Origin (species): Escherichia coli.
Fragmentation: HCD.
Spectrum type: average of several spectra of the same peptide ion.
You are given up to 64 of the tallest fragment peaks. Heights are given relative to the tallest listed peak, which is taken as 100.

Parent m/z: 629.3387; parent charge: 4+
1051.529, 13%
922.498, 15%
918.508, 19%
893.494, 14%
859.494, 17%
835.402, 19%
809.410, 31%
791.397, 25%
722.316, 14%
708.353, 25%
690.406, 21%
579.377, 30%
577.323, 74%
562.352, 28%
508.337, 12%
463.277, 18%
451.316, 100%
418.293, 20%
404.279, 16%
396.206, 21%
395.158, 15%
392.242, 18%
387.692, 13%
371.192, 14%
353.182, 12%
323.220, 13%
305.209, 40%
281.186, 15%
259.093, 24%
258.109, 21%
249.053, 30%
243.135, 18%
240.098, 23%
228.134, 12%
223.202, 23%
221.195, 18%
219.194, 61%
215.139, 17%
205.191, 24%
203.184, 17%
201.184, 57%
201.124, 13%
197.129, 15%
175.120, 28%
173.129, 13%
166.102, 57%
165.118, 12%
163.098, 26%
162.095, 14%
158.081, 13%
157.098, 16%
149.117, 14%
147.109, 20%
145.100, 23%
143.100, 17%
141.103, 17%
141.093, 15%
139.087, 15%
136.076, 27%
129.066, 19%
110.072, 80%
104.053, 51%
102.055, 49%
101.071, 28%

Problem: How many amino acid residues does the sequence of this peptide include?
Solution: 17 residues.

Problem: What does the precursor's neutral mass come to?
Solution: The value is 2513.326 Da, the product of (m/z − 1.00728) and 4.

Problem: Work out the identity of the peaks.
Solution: 101.071 = immonium Q, 102.055 = immonium E, 104.053 = immonium M, 305.209 = intact tag, 353.182 = int LEQ-H2O, 371.192 = int LEQ, 392.242 = b1, 451.316 = y1, 463.277 = b2, 562.352 = y2-NH3, 577.323 = b3, 579.377 = y2, 690.406 = y3-H2O, 708.353 = b4, 791.397 = b5-H2O, 809.410 = b5, 893.494 = y5, 922.498 = b6, 1051.529 = b7

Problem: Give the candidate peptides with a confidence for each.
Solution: [iTRAQ8plex]-SANMTLEQLESLNAEQK[iTRAQ8plex]
Conf.: very high, 99%